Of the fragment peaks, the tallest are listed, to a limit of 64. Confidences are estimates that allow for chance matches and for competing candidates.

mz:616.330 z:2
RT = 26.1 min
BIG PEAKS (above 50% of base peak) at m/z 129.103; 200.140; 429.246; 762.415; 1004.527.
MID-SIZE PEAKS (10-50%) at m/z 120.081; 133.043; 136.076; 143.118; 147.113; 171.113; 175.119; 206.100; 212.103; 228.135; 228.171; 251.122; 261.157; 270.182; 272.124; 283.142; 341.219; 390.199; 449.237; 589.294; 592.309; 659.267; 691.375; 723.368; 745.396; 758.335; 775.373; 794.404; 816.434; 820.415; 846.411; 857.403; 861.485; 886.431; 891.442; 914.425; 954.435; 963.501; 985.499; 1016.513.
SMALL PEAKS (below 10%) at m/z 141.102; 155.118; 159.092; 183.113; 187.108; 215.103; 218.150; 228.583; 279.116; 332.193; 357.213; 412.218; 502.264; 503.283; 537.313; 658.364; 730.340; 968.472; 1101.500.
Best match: NILAEELSTNK
Confidence: 99%
Modified residues: none
Molecular formula: C52H90N14O20
Monoisotopic mass: 1230.6456 Da
Bond coverage: 5 of 10
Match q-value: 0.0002
Protein's organism: Homo sapiens
Peak labels:
147.113 → y1
261.157 → y2
449.237 → y4
891.442 → y8
1004.527 → y9
228.135 → b2
341.219 → b3
129.103 → y1-H2O
200.140 → a2
Apparently also in the isolation window: VKPPEGYDVVAVYPNAK, charge 3, m/z 616.00; its peaks: y2 218.150, b2 228.171, y3 332.193, y4 429.246, y5 592.309, y6 691.375, y7 762.415, y8 861.485, b8 886.431, b9 985.499

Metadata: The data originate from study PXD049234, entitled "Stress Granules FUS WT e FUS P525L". Sample: Homo sapiens. The study characterises the protein content of stress granules in a neural human cell model carrying wild-type FUS or the ALS-linked FUS P525L mutant. Stress granules induced by arsenite were immunoprecipitated through GFP-tagged G3BP1, with beads-only controls, in triplicate. Sample conditions: material: stress granule immunoprecipitate; genotype: FUS wild type; treatment: anti-GFP pull-down (GFP-G3BP1); stress: sodium arsenite 0.5 mM. Digestion: trypsin. MS2 spectra: HCD, acquired on Orbitrap Exploris 480.